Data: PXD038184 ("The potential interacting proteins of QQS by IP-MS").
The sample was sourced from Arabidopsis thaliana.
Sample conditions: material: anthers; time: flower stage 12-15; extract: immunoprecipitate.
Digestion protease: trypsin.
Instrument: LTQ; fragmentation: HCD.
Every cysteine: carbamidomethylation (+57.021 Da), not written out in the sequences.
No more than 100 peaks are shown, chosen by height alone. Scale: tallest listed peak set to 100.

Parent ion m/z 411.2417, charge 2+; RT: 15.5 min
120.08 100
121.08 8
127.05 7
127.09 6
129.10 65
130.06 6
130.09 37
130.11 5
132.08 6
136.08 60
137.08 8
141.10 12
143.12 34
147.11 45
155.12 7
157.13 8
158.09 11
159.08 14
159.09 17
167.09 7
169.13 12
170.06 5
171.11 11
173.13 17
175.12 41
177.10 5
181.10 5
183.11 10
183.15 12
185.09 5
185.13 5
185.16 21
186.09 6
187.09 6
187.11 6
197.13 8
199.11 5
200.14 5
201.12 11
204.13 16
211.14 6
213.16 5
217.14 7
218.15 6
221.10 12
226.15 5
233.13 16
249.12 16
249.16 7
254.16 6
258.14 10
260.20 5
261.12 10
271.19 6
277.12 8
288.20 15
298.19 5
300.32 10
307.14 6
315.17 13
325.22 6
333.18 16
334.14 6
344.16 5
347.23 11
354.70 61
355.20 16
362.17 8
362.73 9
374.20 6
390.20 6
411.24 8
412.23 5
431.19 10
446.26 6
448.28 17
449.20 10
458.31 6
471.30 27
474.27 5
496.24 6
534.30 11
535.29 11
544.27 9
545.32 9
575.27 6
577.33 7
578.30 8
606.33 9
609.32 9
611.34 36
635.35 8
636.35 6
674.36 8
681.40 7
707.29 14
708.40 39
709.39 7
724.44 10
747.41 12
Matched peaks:
ion	m/z
y1-H2O	129.10
y1-NH3	130.09
y1-H2O M+1	130.11
immonium Y	136.08
immonium Y M+1	137.08
y1	147.11
a2	183.15
b2	211.14
y2	260.20
internal PYT-H2O	344.16
y3	347.23
y6 2+	354.70
y6 2+ M+1	355.20
internal PYT	362.17
precursor 2+	411.24
y4	448.28
internal PYTS	449.20
b5-H2O	544.27
y5	611.34
y6	708.40
Assignment: IPYTSIK
Conf.: 98%
Monoisotopic mass: 820.4695 Da
Precursor mass error: -0.7 ppm
Intensity explained: 35%
Bonds covered: 6 of 6
Order not fixed by the main ion series: none